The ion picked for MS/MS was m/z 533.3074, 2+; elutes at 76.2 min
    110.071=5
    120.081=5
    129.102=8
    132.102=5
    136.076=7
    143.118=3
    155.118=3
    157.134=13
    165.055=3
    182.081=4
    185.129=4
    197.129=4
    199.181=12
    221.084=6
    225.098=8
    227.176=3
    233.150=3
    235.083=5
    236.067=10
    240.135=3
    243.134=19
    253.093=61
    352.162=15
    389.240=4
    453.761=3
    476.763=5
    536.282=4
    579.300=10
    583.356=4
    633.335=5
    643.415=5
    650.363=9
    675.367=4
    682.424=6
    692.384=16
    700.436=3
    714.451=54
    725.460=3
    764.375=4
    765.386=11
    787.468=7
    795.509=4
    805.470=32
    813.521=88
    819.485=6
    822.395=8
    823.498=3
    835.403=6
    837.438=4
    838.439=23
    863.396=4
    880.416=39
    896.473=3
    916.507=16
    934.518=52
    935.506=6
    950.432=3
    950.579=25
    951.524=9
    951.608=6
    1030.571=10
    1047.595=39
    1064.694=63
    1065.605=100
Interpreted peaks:
imm H 110.071
y(1) 132.102
IL-CO internal 199.181
a(2) 225.098
IL internal 227.176
b(2)-H2O 235.083
y(2)-H2O 243.134
b(2) 253.093
b(3) 352.162
b(5) 579.300
y(5) 643.415
b(6) 692.384
y(6) 714.451
y(7)-H2O 795.509
b(7) 805.470
y(7) 813.521
b(8)-H2O 916.507
b(8) 934.518
y(8) 950.579
p 1065.605
Peptide matches:
- DHVARILEL (confidence 99%)
Chemical formula: C47H80N14O14 | Calculated monoisotopic mass: 1064.5978 Da | Precursor error: +2.3 ppm | Explained intensity: 58% | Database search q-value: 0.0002 | Protein match: Calcium-binding and coiled-coil domain-containing protein 1 (CALCOCO1, Q9P1Z2) | Protein positions: 225-233 | Measured neutral mass: 1064.600 Da | Residues the ladder does not order: none

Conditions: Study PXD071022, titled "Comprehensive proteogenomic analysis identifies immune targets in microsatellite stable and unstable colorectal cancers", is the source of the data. Species: Homo sapiens. No protease digestion was performed before the peptides were measured. The measurements were made on Orbitrap Ascend.